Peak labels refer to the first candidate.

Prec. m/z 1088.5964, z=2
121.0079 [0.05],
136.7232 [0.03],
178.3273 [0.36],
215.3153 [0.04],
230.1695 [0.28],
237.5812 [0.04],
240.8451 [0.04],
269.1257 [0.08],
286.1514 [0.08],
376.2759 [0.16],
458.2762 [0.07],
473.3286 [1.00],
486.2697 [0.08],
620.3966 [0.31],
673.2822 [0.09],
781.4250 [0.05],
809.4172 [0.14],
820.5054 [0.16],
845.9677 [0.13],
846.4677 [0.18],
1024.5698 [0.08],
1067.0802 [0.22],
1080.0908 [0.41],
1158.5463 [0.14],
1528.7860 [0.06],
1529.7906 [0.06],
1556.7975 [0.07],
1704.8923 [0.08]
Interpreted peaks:
230.17 → tag ion
269.13 → b2-NH3
286.15 → b2
376.28 → y1
458.28 → a4
473.33 → y2
486.27 → b4
620.40 → y3
673.28 → internal-PPEGYE
781.43 → a7
809.42 → b7
845.97 → y13(2+)
846.47 → y13(2+) 13C
1080.09 → precursor-NH3(2+)
1158.55 → b10
1556.80 → b14
Best candidate: ERVTPPEGYEVVTVFPK[+229.1629] [99%]
Monoisotopic mass: 2175.1779 Da
Precursor mass error: +0.2 ppm
Share of listed intensity explained: 72%
From protein: PDZ and LIM domain protein 1 (PDLIM1, O00151)
Position in protein: 313-329
Protein's organism: Homo sapiens
Residues whose order the peaks leave open: E1-R2, V3-T4, P5-E7, G8-E10, V11-V14

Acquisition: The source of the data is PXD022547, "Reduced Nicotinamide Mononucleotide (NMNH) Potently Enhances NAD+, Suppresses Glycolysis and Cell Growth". The sample comes from Homo sapiens. Sample conditions: material: cultured cells. Protease for the digest: trypsin. The fragmentation method was HCD, and the measurements were made on Orbitrap Fusion Lumos.